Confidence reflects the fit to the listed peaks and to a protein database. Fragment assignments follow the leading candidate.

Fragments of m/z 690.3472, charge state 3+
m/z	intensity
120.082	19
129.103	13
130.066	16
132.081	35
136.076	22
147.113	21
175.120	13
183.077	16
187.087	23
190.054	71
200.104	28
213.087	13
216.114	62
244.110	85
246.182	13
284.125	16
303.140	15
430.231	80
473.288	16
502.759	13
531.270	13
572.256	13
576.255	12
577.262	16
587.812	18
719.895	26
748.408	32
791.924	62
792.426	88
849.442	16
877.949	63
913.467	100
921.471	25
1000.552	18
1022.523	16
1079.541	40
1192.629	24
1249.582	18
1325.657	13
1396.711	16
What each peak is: 120.08 -> imm F, 129.10 -> y1-H2O, 147.11 -> y1, 216.11 -> a2, 244.11 -> b2, 284.13 -> internal PGE, 430.23 -> y4, 719.90 -> y14(2+), 748.41 -> y15(2+), 791.92 -> y16(2+), 792.43 -> y16(2+) 13C, 849.44 -> y17(2+), 877.95 -> y18(2+), 913.47 -> y19(2+), 1000.55 -> y10
Possible sequences: {"GWAGDSGPQGRPGVFGLPGEK": "90%"}
Error: +3.4 ppm
Cleavages seen: 9 of 20
From protein: Collagen alpha-2(IV) chain (COL4A2, P08572)
Position in protein: 1326-1346
Taxon: Homo sapiens
Observed mass: 2068.020 Da

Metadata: This one is from Homo sapiens. Proteolytic enzyme: trypsin. Which fragmentation method? HCD.